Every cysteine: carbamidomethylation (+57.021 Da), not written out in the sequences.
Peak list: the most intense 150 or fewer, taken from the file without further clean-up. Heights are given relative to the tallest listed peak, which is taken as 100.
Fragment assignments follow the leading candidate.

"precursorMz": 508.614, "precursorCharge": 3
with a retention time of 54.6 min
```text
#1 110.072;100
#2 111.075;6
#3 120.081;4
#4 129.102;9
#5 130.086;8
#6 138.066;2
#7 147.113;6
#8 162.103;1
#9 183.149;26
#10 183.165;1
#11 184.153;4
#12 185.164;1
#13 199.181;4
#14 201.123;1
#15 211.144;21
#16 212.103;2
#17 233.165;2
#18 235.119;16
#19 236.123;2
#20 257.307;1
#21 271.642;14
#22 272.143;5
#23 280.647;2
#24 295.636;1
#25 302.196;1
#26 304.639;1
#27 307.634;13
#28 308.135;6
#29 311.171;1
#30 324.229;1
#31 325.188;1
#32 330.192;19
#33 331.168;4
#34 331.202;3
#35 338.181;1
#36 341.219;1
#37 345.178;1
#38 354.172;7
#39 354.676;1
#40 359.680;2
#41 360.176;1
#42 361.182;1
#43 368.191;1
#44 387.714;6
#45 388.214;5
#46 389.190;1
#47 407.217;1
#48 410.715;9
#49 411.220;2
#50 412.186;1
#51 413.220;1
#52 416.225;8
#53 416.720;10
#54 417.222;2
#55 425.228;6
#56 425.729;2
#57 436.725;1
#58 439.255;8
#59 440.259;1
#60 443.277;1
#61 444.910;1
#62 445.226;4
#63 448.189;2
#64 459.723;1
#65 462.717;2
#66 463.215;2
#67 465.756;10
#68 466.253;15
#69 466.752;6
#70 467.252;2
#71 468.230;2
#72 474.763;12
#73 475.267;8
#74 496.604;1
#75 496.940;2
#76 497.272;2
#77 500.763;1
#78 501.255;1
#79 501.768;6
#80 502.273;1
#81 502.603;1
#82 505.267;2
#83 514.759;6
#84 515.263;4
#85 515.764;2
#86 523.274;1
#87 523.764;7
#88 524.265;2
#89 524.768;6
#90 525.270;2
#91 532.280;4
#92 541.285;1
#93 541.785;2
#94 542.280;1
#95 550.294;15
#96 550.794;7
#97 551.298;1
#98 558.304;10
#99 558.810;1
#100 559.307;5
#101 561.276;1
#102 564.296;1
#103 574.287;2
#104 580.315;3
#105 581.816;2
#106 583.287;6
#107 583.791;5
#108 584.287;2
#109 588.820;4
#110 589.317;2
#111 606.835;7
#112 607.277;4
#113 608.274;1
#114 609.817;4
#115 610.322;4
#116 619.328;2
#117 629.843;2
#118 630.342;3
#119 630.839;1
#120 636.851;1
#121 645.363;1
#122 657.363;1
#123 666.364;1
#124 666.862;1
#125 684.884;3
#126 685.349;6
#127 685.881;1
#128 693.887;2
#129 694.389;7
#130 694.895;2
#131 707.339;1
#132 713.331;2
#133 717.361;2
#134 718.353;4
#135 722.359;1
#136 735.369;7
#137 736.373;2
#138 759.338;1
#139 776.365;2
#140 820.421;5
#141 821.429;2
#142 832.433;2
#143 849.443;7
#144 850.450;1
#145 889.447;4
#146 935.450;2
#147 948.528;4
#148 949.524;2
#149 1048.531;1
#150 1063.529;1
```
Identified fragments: none made
Match: no confident match
Precursor neutral mass: 1522.820 Da

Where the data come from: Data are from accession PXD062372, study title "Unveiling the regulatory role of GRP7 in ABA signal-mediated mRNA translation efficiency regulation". Sample: Arabidopsis thaliana. Recorded for this sample: material: seedlings, 3 days old; strain: Col-0; genotype: pACTIN2::FLAG-eL18y transgenic; extract: anti-FLAG immunoprecipitate; method: in-gel digest, nanoLC-MS/MS Q Exactive. The digesting enzyme was trypsin. Fragmentation was done with HCD.